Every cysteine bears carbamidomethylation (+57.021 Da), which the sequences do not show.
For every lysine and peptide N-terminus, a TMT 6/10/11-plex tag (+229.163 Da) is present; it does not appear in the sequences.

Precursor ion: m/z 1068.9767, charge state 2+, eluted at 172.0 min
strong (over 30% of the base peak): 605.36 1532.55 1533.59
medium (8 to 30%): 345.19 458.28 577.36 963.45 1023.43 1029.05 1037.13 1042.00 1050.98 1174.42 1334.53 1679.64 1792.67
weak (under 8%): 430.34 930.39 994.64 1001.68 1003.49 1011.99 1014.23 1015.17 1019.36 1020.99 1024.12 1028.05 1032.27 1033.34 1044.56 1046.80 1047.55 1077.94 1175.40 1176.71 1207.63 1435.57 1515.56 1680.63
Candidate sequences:
* DLFPTCPFGCQCYSR (prob. 99%)
Modified residues: only the fixed ones
Chemical formula: C90[13C]4H138N23[15N]O27S3
Calculated mass: 2135.9430 Da
Error: -1.9 ppm
Bond coverage: 7 of 14
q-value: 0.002
Protein's organism: Mus musculus
Neutral mass: 2135.939 Da
Assignments:
y7 930.39
y9 1174.42
y10 1334.53
y11 1435.57
y12 1532.55
y13 1679.64
y14 1792.67
b1 345.19
b2 458.28
b3 605.36
b6 963.45
b8 1207.63
y12-NH3 1515.56
a2 430.34
a3 577.36
y9 isotope 1175.40
y12 isotope 1533.59
y13 isotope 1680.63

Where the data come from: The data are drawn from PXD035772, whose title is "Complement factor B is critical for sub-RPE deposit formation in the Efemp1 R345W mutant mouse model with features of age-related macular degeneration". The origin of the sample is Mus musculus. Proteins were digested with trypsin. Run on Orbitrap Fusion Lumos, fragmented with CID. MS2 resolution: low (0.5 m/z tolerance).